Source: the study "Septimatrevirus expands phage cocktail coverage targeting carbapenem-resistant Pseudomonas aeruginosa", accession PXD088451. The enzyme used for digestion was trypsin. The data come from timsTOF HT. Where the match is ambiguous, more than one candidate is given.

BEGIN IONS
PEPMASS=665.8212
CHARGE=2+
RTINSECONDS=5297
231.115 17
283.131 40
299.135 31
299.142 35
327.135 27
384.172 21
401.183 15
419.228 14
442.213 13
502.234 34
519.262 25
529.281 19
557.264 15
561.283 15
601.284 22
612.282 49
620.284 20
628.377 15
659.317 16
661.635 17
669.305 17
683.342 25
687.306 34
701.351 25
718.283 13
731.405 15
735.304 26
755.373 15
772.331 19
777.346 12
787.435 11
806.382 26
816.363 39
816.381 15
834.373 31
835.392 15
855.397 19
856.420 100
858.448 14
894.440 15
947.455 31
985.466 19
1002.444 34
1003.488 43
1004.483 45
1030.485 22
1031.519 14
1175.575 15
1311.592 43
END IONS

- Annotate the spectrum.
  612.282  b5-H2O
283.131  y2
816.363  b7-H2O
502.234  b4
687.306  b6
834.373  b7
947.455  b8
806.382  a7
683.342  y6-H2O
701.351  y6
1030.485  b9-H2O
384.172  y3
669.305  b6-H2O
659.317  a6
401.183  b3
419.228  internal GFLT

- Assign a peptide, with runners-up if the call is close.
  VDWTQGFLTTY
Certainty: 99%